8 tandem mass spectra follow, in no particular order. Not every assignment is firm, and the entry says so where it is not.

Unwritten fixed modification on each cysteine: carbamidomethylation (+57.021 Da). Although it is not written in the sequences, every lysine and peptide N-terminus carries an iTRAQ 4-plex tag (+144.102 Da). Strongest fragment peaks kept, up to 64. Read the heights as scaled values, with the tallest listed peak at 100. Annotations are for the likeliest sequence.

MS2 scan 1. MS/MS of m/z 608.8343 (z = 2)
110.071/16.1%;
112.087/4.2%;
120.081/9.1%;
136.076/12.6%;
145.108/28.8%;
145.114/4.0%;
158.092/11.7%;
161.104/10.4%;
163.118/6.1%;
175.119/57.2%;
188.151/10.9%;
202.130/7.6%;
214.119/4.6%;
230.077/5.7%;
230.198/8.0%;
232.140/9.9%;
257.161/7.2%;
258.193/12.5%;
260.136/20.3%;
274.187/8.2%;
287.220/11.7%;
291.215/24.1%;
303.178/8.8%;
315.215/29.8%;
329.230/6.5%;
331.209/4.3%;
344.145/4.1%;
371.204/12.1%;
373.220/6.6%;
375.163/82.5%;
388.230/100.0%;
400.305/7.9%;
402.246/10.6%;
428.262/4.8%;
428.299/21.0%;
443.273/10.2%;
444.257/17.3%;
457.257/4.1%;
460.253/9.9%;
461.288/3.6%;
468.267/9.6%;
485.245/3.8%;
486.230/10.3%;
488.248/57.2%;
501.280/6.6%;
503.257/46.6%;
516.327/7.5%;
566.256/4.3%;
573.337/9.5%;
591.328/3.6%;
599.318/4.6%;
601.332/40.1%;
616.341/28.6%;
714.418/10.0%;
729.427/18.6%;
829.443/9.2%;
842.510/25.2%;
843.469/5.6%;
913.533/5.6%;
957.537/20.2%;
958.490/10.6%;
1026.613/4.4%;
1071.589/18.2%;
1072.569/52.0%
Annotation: R-NH3 immonium at 112.087 | tag ion at 145.108 | y1-NH3 at 158.092 | y1 at 175.119 | NV internal at 214.119 | N[Deamidated]N internal at 230.077 | a1 at 232.140 | y2-NH3 at 257.161 | b1 at 260.136 | y2 at 274.187 | y3-NH3 at 371.204 | b2 at 375.163 | y3 at 388.230 | a3 at 460.253 | y4-H2O at 485.245 | y4-NH3 at 486.230 | b3 at 488.248 | y4 at 503.257 | a4 at 573.337 | y5-NH3 at 599.318 | b4 at 601.332 | y5 at 616.341 | b5 at 714.418 | y6 at 729.427 | b6 at 829.443 | y7 at 842.510 | y8 at 957.537
Leading candidate: DDLLLN[Deamidated]NVR
Assignment confidence: 0.99
PTMs: deamidation on N6
Protein: ATP-dependent (S)-NAD(P)H-hydrate dehydratase (Naxd, Q9CZ42)
Protein positions: 153-161
Observed mass: 1215.654 Da

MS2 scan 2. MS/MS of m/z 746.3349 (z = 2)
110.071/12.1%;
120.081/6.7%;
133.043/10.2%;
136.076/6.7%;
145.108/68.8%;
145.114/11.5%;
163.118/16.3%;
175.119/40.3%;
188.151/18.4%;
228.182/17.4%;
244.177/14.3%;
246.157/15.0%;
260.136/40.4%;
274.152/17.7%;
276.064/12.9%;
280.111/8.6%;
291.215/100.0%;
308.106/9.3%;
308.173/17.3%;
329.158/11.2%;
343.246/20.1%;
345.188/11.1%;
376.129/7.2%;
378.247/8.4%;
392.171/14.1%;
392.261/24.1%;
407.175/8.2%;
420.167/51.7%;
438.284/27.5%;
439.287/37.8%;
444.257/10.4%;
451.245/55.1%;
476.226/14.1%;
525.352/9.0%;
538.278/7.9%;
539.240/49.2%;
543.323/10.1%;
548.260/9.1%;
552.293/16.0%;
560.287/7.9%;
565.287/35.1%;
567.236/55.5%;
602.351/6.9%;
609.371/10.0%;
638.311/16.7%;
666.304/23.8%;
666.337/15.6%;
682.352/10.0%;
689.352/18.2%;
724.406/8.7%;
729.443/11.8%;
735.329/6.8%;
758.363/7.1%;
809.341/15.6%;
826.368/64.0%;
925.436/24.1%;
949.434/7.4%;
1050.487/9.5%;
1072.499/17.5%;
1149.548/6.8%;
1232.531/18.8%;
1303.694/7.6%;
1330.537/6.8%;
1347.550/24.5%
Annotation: F immonium at 120.081 | C(cam) immonium at 133.043 | tag ion at 145.108 | b1 at 260.136 | CF-CO internal at 280.111 | y1 at 291.215 | CF internal at 308.106 | CTN internal at 376.129 | a2 at 392.171 | CFV internal at 407.175 | b2 at 420.167 | y2 at 451.245 | a3 at 539.240 | y3-NH3 at 548.260 | y3 at 565.287 | b3 at 567.236 | a4 at 638.311 | b4 at 666.304 | y4 at 666.337 | y5-NH3 at 809.341 | y5 at 826.368 | y6 at 925.436 | y7 at 1072.499 | y8 at 1232.531
Leading candidate: N[Deamidated]CFVCTNCK
Assignment confidence: 0.99
PTMs: deamidation on N1
Protein: Four and a half LIM domains 4 (Fhl4, Q8CDC8)
Protein positions: 124-132
Observed mass: 1490.655 Da

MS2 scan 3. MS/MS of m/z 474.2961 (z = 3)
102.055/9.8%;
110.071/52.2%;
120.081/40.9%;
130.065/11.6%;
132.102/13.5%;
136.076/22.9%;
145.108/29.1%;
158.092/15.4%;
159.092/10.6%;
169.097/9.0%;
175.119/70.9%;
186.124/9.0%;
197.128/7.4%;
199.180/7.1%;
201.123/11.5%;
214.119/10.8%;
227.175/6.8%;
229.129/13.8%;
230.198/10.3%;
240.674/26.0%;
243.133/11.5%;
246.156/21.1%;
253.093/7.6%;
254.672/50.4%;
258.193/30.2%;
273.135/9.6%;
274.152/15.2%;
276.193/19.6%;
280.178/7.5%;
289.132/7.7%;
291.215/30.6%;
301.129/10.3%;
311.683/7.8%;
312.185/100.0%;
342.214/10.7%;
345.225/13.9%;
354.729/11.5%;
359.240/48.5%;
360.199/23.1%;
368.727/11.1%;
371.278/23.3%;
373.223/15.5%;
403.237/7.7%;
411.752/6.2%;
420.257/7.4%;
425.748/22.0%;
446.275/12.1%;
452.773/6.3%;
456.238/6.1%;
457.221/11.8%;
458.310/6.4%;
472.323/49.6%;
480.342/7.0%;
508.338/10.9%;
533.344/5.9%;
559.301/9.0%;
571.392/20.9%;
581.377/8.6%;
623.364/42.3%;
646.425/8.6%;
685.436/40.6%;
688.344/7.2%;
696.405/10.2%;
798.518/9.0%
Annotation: H immonium at 110.071 | tag ion at 145.108 | y1-NH3 at 158.092 | y1 at 175.119 | NV-CO internal at 186.124 | IL-CO internal at 199.180 | NV internal at 214.119 | IL internal at 227.175 | y2-NH3 at 229.129 | a1 at 230.198 | y2 at 246.156 | HN[Deamidated] internal at 253.093 | b3^2+ at 254.672 | b1 at 258.193 | b4^2+ at 312.185 | y3-NH3 at 342.214 | y3 at 359.240 | b5^2+ at 368.727 | b2 at 371.278 | b6^2+ at 425.748 | y4 at 472.323 | a3 at 480.342 | b3 at 508.338 | y5 at 571.392 | b4 at 623.364 | y6 at 685.436 | y7 at 798.518
Leading candidate: LIHN[Deamidated]LNVILAR
Assignment confidence: 0.99
PTMs: deamidation on N4
Protein: Alpha-2-macroglobulin receptor-associated protein (Lrpap1, P55302)
Protein positions: 114-124
Observed mass: 1419.866 Da

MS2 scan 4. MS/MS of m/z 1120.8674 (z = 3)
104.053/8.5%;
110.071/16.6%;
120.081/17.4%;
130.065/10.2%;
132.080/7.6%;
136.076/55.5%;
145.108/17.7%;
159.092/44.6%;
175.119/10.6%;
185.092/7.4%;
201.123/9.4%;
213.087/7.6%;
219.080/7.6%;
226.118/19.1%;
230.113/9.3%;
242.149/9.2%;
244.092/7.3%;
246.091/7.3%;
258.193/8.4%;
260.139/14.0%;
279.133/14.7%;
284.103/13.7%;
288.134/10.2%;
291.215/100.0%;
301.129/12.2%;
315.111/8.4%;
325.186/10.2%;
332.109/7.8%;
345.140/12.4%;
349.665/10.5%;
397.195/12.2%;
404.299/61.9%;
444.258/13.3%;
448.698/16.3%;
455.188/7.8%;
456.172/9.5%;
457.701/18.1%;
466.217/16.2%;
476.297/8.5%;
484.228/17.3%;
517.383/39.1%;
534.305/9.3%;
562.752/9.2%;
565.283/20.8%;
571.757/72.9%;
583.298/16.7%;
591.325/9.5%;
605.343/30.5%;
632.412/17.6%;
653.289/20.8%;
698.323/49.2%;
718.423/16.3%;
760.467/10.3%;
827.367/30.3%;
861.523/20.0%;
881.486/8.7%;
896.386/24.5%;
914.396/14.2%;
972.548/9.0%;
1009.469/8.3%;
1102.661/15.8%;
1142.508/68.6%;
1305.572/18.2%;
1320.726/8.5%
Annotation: M immonium at 104.053 | H immonium at 110.071 | Y immonium at 136.076 | tag ion at 145.108 | W immonium at 159.092 | SL internal at 201.123 | MS internal at 219.080 | QT internal at 230.113 | LQ internal at 242.149 | QD internal at 244.092 | NM internal at 246.091 | b1 at 260.139 | TW internal at 288.134 | y1 at 291.215 | WN internal at 301.129 | DES internal at 332.109 | TQD internal at 345.140 | b5^2+ at 349.665 | b2 at 397.195 | y2 at 404.299 | b7-H2O^2+ at 448.698 | b7^2+ at 457.701 | b3-H2O at 466.217 | b3 at 484.228 | y3 at 517.383 | b9-H2O^2+ at 562.752 | b4-H2O at 565.283 | b9^2+ at 571.757 | b4 at 583.298 | y4 at 632.412 | b10^2+ at 653.289 | b5 at 698.323 | y5 at 760.467 | b6 at 827.367 | y6 at 861.523 | b7-H2O at 896.386 | b7 at 914.396 | y7-NH3 at 972.548 | b8-H2O at 1009.469 | y8 at 1102.661 | b9 at 1142.508 | b10 at 1305.572 | y10 at 1320.726
Leading candidate: DHSVDESLDYMATWNMSMLQTQDIIK with an M+1 precursor
Assignment confidence: 0.95
PTMs: only the fixed ones
Protein: Delta(3,5)-Delta(2,4)-dienoyl-CoA isomerase, mitochondrial (Ech1, O35459)
Protein positions: 283-308
Observed mass: 3359.580 Da (M+1 peak)

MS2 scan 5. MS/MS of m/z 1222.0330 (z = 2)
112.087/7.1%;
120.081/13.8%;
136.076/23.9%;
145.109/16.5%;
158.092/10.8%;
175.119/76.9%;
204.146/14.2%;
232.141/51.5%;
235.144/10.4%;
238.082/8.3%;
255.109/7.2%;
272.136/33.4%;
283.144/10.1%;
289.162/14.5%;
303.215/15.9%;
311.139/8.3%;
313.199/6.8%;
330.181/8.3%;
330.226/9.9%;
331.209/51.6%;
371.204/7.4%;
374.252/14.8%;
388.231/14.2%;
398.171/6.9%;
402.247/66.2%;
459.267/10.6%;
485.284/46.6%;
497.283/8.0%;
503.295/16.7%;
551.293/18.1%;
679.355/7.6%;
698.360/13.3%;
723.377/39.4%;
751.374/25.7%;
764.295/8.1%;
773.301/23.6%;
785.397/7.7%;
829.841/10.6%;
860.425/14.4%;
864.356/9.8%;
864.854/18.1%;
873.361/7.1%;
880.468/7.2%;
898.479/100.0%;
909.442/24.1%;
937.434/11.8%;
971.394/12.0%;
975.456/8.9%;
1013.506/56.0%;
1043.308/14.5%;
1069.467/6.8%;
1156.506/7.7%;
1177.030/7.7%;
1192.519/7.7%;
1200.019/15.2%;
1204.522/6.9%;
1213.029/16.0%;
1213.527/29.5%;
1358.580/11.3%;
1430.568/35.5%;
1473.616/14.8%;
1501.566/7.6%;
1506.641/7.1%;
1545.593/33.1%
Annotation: R-NH3 immonium at 112.087 | F immonium at 120.081 | Y immonium at 136.076 | tag ion at 145.109 | y1-NH3 at 158.092 | y1 at 175.119 | a1 at 204.146 | b1 at 232.141 | y2-NH3 at 272.136 | FY-CO internal at 283.144 | y2 at 289.162 | a2 at 303.215 | FY internal at 311.139 | b2-H2O at 313.199 | b2 at 331.209 | y3-NH3 at 371.204 | a3 at 374.252 | y3 at 388.231 | SFY internal at 398.171 | b3 at 402.247 | b4-H2O at 485.284 | b4 at 503.295 | y4 at 551.293 | y5 at 698.360 | a6 at 723.377 | b6 at 751.374 | y6 at 785.397 | y7-H2O at 880.468 | y7 at 898.479 | a8 at 909.442 | b8 at 937.434 | y8 at 1013.506 | prec-H2O^2+ at 1213.029 | prec-NH3^2+ at 1213.527 | b12 at 1430.568 | y12 at 1506.641 | b13 at 1545.593
Leading candidate: SVATPEGECSMDDLSFYVNR and a sodium ion in place of a proton (+21.982 Da), position not fixed by the fragments
Assignment confidence: 0.90
Protein: A-kinase anchor protein 4 (Akap4, Q60662)
Protein positions: 204-223
Observed mass: 2442.051 Da

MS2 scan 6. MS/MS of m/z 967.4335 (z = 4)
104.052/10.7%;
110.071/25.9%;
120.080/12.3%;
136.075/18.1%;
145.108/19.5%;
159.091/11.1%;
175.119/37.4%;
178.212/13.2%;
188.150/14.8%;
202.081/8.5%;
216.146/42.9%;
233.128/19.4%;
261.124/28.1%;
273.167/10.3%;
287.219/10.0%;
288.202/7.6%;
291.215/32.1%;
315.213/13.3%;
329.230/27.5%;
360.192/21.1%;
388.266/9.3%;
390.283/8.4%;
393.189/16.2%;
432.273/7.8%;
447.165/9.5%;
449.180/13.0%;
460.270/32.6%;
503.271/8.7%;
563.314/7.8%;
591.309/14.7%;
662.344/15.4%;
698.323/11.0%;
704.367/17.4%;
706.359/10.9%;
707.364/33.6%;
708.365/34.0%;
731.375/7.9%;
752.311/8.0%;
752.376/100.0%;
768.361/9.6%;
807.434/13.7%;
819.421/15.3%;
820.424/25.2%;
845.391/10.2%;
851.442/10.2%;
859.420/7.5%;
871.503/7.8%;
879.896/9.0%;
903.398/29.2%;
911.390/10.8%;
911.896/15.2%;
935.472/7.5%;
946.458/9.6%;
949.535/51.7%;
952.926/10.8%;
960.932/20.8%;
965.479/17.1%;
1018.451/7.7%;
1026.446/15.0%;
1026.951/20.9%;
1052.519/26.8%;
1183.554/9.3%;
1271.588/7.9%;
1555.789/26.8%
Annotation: M immonium at 104.052 | H immonium at 110.071 | Y immonium at 136.075 | tag ion at 145.108 | y1 at 175.119 | a1 at 188.150 | SN internal at 202.081 | b1 at 216.146 | PY-CO internal at 233.128 | PY internal at 261.124 | b2 at 329.230 | VPY internal at 360.192 | y3 at 393.189 | a3 at 432.273 | b3 at 460.270 | a4 at 563.314 | b4 at 591.309 | b5 at 662.344 | b6-H2O at 731.375 | y6 at 752.376 | y7 at 851.442 | b7-H2O at 859.420 | b15^2+ at 903.398 | b8-H2O at 946.458 | b16^2+ at 952.926 | y8 at 965.479 | b17^2+ at 1018.451 | y9 at 1052.519 | y10 at 1183.554
Leading candidate: AIMMASQSLMCGHQDVMVAGGM[Oxidation]ESMSNVPYVMSR with an M+1 precursor
Assignment confidence: 0.45
Close rivals: AIMMASQSLMCGHQDVM[Oxidation]VAGGMESMSNVPYVMSR with an M+1 precursor (0.20); AIMMASQSLM[Oxidation]CGHQDVMVAGGMESMSNVPYVMSR with an M+1 precursor (0.20); another sequence or form (0.15)
The doubt is over which residue is modified.
Protein: Acetyl-CoA acetyltransferase, mitochondrial (Acat1, Q8QZT1)
Protein positions: 129-162
Observed mass: 3865.705 Da (M+1 peak)

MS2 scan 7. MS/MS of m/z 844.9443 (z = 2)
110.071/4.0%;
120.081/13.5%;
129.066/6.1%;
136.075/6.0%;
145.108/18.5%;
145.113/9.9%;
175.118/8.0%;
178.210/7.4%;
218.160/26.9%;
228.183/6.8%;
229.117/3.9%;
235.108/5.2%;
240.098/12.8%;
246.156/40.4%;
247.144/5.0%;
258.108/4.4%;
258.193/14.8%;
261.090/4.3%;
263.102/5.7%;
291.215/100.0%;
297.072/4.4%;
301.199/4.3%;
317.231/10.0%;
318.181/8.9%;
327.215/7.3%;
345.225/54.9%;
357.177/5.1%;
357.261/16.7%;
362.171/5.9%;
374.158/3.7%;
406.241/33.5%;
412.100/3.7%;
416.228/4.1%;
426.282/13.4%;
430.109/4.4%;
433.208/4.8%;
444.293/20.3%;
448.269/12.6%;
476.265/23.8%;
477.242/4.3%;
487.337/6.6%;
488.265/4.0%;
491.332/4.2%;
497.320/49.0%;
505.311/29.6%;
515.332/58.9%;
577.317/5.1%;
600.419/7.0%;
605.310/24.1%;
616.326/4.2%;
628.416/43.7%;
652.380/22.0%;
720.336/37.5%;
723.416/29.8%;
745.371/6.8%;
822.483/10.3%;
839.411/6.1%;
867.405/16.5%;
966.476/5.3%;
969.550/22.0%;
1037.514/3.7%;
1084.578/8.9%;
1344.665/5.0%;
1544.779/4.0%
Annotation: F immonium at 120.081 | tag ion at 145.108 | a1 at 218.160 | N[Deamidated]F-CO internal at 235.108 | b1 at 246.156 | FV internal at 247.144 | ME internal at 261.090 | N[Deamidated]F internal at 263.102 | y1 at 291.215 | a2 at 317.231 | FVA internal at 318.181 | b2-H2O at 327.215 | b2 at 345.225 | N[Deamidated]FV internal at 362.171 | y2 at 406.241 | N[Deamidated]FVA internal at 433.208 | a3 at 448.269 | b3 at 476.265 | y3 at 505.311 | a4 at 577.317 | b4 at 605.310 | y4 at 652.380 | b5 at 720.336 | y5 at 723.416 | y6 at 822.483 | a6 at 839.411 | b6 at 867.405 | b7 at 966.476 | y7 at 969.550 | b8 at 1037.514 | y8 at 1084.578 | y10 at 1344.665
Leading candidate: TVMEN[Deamidated]FVAFVDK
Assignment confidence: 0.99
PTMs: deamidation on N5
Protein: Albumin (ALB, P02769)
Protein positions: 569-580
Observed mass: 1687.874 Da

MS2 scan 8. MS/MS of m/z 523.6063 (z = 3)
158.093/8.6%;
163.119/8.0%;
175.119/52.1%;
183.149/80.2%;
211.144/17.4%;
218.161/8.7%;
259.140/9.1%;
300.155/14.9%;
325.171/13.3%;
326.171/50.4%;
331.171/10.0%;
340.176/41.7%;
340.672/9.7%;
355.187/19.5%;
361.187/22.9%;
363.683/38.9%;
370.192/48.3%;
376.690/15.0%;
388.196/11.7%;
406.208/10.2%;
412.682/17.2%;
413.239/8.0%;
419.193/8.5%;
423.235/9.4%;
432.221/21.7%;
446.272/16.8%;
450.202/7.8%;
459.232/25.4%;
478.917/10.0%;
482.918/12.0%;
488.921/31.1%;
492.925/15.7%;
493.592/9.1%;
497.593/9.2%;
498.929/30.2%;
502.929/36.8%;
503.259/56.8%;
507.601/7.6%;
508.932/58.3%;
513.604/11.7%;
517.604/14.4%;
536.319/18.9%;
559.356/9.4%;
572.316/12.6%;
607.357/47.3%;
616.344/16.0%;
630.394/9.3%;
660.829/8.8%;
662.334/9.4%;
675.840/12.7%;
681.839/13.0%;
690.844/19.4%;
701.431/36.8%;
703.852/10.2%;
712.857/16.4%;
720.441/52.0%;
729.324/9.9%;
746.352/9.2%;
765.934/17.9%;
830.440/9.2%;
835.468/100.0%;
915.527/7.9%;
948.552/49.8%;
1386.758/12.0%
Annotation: y1-NH3 at 158.093 | y1 at 175.119 | a1 at 218.161 | y8-NH3^2+ at 419.193 | b3 at 432.221 | y4 at 446.272 | b4 at 503.259 | prec-H2O^3+ at 517.604 | y5 at 559.356 | b5 at 616.344 | y6 at 630.394 | y13^2+ at 662.334 | y7 at 701.431
Leading candidate: TGEAIVDAALSALR and a calcium ion in place of two protons (+37.947 Da), position not fixed by the fragments
Assignment confidence: 0.90
Protein: Protein disulfide-isomerase A6 (Pdia6, Q922R8)
Protein positions: 119-132
Observed mass: 1567.797 Da

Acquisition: Sample species: Mus musculus. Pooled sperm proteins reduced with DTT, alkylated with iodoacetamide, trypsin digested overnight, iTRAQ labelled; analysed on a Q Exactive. Recorded for this sample: material: sperm; itraq mix: Cmtm4 knockout and wild type. Digestion of the proteins employed trypsin. The mass spectrometer was Q Exactive.